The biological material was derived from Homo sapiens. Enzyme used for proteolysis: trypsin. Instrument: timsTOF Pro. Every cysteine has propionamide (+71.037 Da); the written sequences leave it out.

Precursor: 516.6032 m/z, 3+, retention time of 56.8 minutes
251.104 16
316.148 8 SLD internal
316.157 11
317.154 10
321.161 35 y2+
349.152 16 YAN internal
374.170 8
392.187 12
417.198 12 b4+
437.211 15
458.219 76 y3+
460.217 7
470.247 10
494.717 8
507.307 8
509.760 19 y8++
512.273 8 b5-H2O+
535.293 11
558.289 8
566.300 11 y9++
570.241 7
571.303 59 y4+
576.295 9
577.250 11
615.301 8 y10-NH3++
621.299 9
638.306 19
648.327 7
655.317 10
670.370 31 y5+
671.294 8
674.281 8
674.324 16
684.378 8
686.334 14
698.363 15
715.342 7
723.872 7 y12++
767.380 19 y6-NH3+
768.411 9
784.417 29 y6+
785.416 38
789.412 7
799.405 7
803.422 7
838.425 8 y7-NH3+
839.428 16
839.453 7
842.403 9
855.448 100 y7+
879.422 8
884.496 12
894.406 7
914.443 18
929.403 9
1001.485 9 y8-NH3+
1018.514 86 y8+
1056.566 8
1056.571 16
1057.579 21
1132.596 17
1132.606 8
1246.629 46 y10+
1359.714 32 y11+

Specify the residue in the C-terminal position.
That is lysine (K).

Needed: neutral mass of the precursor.
(m/z − 1.00728) × 3 = 1546.788 Da.

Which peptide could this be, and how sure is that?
{"TSLDLYANVIHCK": "firm, 99%"}

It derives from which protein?
Isocitrate dehydrogenase [NAD] subunit gamma, mitochondrial (IDH3G, P51553), residues 137 to 149.

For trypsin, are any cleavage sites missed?
The peptide contains none.

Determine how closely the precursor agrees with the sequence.
The expected m/z is 516.6011, making the error +4.1 ppm.